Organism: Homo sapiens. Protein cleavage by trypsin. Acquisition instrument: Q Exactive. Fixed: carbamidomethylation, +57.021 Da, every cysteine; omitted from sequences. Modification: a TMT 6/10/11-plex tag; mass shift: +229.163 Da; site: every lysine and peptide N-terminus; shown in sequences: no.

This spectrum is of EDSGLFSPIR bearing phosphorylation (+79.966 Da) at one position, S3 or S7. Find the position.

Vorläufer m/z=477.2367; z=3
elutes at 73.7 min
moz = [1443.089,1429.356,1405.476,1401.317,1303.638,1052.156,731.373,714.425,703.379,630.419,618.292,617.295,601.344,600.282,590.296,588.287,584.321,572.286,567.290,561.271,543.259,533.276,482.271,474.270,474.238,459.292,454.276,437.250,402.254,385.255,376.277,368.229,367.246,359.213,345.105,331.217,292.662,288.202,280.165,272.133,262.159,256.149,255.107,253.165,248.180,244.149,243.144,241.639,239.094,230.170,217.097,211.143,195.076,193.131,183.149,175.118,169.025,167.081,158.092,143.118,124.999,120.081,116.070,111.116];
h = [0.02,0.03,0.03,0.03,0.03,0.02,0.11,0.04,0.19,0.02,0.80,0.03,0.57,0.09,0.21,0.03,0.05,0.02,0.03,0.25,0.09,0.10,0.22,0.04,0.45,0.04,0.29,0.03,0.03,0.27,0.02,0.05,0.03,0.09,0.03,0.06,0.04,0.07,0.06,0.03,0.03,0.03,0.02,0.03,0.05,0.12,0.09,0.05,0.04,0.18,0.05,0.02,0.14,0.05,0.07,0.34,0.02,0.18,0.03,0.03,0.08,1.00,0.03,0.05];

The modification is located at S7, i.e. EDSGLFS[+79.9663]PIR. b3 at 561.271, b4 at 618.292 and b5 at 731.373: consistent with S7, not with S3.

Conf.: firm, 99%
Fragment ions:
120.081  F immonium
158.092  y1-17
175.118  y1
183.149  PI-28 internal
193.131  y3^2
211.143  PI internal
230.170  intact tag
288.202  y2
331.217  a1
359.213  b1
367.246  y3-18
368.229  y3-17
385.255  y3
454.276  y4-98
474.238  b2
533.276  a3
543.259  b3-18
561.271  b3
590.296  a4
600.282  b4-18
601.344  y5-98
618.292  b4
703.379  a5
714.425  y6-98
731.373  b5